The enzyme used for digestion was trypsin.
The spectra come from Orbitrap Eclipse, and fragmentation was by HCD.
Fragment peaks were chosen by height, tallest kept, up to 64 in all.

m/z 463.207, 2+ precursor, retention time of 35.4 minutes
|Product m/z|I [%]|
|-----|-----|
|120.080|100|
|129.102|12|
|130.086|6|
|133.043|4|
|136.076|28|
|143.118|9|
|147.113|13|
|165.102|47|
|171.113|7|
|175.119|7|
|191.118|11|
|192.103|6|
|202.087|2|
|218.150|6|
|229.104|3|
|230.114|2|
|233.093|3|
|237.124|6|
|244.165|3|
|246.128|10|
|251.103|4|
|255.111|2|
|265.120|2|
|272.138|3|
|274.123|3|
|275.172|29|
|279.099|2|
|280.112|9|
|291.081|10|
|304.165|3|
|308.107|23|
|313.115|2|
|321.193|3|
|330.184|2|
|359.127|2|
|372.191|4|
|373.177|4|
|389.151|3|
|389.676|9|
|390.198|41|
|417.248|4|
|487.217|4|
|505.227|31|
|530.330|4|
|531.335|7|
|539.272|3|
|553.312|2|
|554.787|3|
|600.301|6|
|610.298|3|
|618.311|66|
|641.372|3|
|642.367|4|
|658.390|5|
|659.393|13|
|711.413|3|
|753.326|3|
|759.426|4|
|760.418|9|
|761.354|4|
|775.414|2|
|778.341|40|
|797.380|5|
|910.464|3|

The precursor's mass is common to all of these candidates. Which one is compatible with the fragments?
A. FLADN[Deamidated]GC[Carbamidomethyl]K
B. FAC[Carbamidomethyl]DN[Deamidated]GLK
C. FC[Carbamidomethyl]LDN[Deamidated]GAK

FC[Carbamidomethyl]LDN[Deamidated]GAK, option C. Totals of matched b and y ions: 3 for A, 3 for B and 9 for C.

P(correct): 99%
Annotated peaks:
120.080: F immonium
618.311: y(6)+
390.198: y(4)+
778.341: y(7)+
505.227: y(5)+
275.172: y(3)+
308.107: b(2)+
147.113: y(1)+
129.102: y(1)-H2O+
246.128: int. C[Carbamidomethyl]L-CO
280.112: a(2)+
389.676: y(7)++
218.150: y(2)+
130.086: y(1)-NH3+
600.301: y(6)-H2O+
372.191: y(4)-H2O+
487.217: y(5)-H2O+
373.177: y(4)-NH3+
133.043: C(cam) immonium
274.123: int. C[Carbamidomethyl]L
389.151: int. C[Carbamidomethyl]LD